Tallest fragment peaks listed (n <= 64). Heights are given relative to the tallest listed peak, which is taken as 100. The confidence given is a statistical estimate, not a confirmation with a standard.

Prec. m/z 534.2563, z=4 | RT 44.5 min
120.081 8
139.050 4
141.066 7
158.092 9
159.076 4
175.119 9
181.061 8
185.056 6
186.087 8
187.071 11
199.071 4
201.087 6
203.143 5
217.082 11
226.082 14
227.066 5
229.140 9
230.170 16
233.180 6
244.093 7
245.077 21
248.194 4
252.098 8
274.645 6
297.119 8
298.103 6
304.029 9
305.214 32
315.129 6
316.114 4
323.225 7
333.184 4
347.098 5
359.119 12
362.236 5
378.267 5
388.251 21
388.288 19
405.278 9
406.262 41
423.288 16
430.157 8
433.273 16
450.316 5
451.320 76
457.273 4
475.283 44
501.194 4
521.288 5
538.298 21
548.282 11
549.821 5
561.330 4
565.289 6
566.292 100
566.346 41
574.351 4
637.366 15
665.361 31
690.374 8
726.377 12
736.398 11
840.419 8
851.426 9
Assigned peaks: 451.320 = y1 +K[TMTpro] | 566.346 = y2 +D | 726.377 = y3 +C[Carbamidomethyl] | 840.419 = y4 +N | 406.262 = b1 +[TMTpro]-T | 566.292 = b2 +C[Carbamidomethyl] | 665.361 = b3 +V | 736.398 = b4 +A | 851.426 = b5 +D | 548.282 = b2-H2O | 378.267 = a1 | 538.298 = a2 | 637.366 = a3 | 158.092 = int NA-CO | 159.076 = int AD-CO | 186.087 = int NA | 187.071 = int AD | 201.087 = int AE | 217.082 = int DE-CO | 226.082 = int EN-H2O | 227.066 = int DE-H2O | 244.093 = int EN | 245.077 = int DE | 297.119 = int ENA-H2O | 298.103 = int ADE-H2O | 315.129 = int ENA | 316.114 = int ADE | 359.119 = int DEN | 430.157 = int ADEN | 305.214 = cleaved tag
Assignment: [TMTpro]-TC[Carbamidomethyl]VADENAENC[Carbamidomethyl]DK[TMTpro] [99%]
Modifications: a TMTpro tag on the N-terminus, carbamidomethylation on C2, carbamidomethylation on C11 and a TMTpro tag on K13
Precursor error: -0.1 ppm
From protein: Albumin (Alb, P02770)
Residues: 76-88
Stretches of unproven order: E6-E9

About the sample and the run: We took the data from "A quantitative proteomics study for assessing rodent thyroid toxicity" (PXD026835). Sample organism: Rattus norvegicus. Conditions of this sample: strain: Wistar (RjHan:WI), male; material: liver; fraction: 2. The digesting enzyme was trypsin. Run on Q Exactive HF, fragmented with HCD.